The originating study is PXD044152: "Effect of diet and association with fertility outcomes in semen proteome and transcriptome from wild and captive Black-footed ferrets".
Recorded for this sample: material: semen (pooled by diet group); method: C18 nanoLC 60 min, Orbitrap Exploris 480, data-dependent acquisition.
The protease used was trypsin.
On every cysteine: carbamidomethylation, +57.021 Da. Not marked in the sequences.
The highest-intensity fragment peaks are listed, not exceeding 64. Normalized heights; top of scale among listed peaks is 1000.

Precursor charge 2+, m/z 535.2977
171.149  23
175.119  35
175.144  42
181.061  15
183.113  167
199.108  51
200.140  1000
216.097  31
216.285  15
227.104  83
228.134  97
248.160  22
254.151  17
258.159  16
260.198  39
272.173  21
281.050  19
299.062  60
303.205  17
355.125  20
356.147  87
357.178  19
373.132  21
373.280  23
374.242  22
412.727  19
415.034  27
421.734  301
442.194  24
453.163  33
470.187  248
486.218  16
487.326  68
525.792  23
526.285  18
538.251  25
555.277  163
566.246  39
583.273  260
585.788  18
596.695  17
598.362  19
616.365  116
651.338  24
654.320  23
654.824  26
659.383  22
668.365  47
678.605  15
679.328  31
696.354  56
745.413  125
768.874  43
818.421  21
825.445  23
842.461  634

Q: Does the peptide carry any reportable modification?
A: No modifications to list.

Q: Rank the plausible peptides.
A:
1) NIPEENILK (99%)

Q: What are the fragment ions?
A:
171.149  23 [n/a]
175.119  35 [n/a]
175.144  42 [n/a]
181.061  15 [n/a]
183.113  167 [n/a]
199.108  51 [PE-CO internal]
200.140  1000 [a2]
216.097  31 [n/a]
216.285  15 [n/a]
227.104  83 [PE internal]
228.134  97 [b2]
248.160  22 [n/a]
254.151  17 [n/a]
258.159  16 [n/a]
260.198  39 [y2]
272.173  21 [n/a]
281.050  19 [n/a]
299.062  60 [n/a]
303.205  17 [n/a]
355.125  20 [EEN-H2O internal]
356.147  87 [PEE internal]
357.178  19 [ENI internal]
373.132  21 [EEN internal]
373.280  23 [y3]
374.242  22 [n/a]
412.727  19 [y7-H2O 2+]
415.034  27 [n/a]
421.734  301 [y7 2+]
442.194  24 [n/a]
453.163  33 [n/a]
470.187  248 [PEEN internal]
486.218  16 [EENI internal]
487.326  68 [y4]
525.792  23 [n/a]
526.285  18 [precursor-H2O 2+]
538.251  25 [n/a]
555.277  163 [a5]
566.246  39 [b5-NH3]
583.273  260 [b5]
585.788  18 [n/a]
596.695  17 [n/a]
598.362  19 [y5-H2O]
616.365  116 [y5]
651.338  24 [n/a]
654.320  23 [n/a]
654.824  26 [n/a]
659.383  22 [n/a]
668.365  47 [n/a]
678.605  15 [n/a]
679.328  31 [n/a]
696.354  56 [PEENIL internal]
745.413  125 [y6]
768.874  43 [n/a]
818.421  21 [n/a]
825.445  23 [y7-NH3]
842.461  634 [y7]

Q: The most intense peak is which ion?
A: The ion observed at m/z 200.140 is a2. It represents the first 2 residues (NI), charge 1+, minus CO.

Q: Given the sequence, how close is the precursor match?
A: Taking 535.2980 as the calculated m/z, the error equals -0.6 ppm.

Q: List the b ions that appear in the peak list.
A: b2 and b5.

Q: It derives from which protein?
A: Odorant-binding protein (LOC101682538, M3XPT6, Mustela putorius), residues 155 to 163; number of other genes with the same peptide: 1.